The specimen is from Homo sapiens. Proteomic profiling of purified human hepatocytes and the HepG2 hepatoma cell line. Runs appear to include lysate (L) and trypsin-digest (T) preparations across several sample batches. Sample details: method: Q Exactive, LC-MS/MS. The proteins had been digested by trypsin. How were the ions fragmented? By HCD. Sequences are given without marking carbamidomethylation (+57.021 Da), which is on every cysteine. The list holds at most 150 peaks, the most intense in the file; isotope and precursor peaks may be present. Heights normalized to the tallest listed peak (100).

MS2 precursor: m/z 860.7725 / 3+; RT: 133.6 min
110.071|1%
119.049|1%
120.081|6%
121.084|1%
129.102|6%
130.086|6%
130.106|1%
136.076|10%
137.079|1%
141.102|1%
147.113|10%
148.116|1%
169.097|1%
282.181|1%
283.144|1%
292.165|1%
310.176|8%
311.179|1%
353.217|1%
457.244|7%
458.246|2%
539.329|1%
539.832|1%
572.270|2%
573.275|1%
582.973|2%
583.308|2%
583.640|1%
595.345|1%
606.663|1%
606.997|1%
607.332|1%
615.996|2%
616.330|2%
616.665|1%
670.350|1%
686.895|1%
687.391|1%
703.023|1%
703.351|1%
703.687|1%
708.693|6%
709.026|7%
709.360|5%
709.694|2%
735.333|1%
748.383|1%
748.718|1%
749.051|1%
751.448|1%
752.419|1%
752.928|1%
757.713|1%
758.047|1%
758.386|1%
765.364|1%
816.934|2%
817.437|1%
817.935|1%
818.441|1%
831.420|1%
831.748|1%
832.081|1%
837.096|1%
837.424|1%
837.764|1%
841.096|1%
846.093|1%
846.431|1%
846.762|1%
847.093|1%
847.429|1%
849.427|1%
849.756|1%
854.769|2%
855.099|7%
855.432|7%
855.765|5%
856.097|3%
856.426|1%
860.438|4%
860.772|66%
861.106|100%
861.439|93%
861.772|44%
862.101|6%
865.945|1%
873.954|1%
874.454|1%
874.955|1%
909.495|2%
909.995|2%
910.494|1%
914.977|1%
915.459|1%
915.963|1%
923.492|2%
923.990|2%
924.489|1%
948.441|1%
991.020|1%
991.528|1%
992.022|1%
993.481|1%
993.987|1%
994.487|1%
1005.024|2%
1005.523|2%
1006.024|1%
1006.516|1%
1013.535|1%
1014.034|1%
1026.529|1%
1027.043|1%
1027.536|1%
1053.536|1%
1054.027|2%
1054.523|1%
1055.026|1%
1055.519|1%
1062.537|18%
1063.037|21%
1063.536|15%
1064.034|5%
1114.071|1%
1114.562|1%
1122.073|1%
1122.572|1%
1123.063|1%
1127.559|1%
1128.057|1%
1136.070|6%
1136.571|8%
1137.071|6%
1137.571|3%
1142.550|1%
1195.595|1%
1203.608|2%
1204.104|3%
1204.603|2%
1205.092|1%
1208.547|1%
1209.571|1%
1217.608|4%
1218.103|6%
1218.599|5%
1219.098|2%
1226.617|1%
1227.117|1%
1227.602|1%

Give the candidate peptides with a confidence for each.
APLALERGLRGTHMENVYDFYK, probability 99%

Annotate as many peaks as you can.
H immonium at 110.071, F immonium at 120.081, F immonium M+1 at 121.084, y1-H2O+ at 129.102, y1-NH3+ at 130.086, y1-H2O+ M+1 at 130.106, Y immonium at 136.076, Y immonium M+1 at 137.079, a2+ at 141.102, y1+ at 147.113, y1+ M+1 at 148.116, b2+ at 169.097, b3+ at 282.181, y2-H2O+ at 292.165, y2+ at 310.176, y2+ M+1 at 311.179, b4+ at 353.217, y3+ at 457.244, y3+ M+1 at 458.246, b10++ at 539.329, b10++ M+1 at 539.832, y4+ at 572.270, y4+ M+1 at 573.275, b6+ at 595.345, b13++ at 686.895, b13++ M+1 at 687.391, y5+ at 735.333, b7+ at 751.448, b14++ at 752.419, b15++ at 816.934, b15++ M+1 at 817.437, b15++ M+2 at 817.935, b15++ M+3 at 818.441, y21+++ at 837.096, y21+++ M+1 at 837.424, y21+++ M+2 at 837.764, p-H2O+++ at 854.769, p-NH3+++ at 855.099, p-NH3+++ M+1 at 855.432, p-NH3+++ M+2 at 855.765, p-NH3+++ M+3 at 856.097, p+++ at 860.772, p+++ M+1 at 861.106, p+++ M+2 at 861.439, p+++ M+3 at 861.772, b16++ at 873.954, b16++ M+1 at 874.454, b16++ M+2 at 874.955, b17-NH3++ at 914.977, b17++ at 923.492, b17++ M+1 at 923.990, b17++ M+2 at 924.489, y7+ at 948.441, y16++ at 993.481, y16++ M+1 at 993.987, y16++ M+2 at 994.487, b18++ at 1005.024, b18++ M+1 at 1005.523, b18++ M+2 at 1006.024, b19-H2O++ at 1053.536, b19-NH3++ at 1054.027, b19-NH3++ M+1 at 1054.523, b19-NH3++ M+2 at 1055.026, b19-NH3++ M+3 at 1055.519, b19++ at 1062.537, b19++ M+1 at 1063.037, b19++ M+2 at 1063.536, b19++ M+3 at 1064.034, b20-NH3++ at 1127.559, b20-NH3++ M+1 at 1128.057, b20++ at 1136.070, b20++ M+1 at 1136.571, b20++ M+2 at 1137.071, b20++ M+3 at 1137.571, b21++ at 1217.608, b21++ M+1 at 1218.103, b21++ M+2 at 1218.599, b21++ M+3 at 1219.098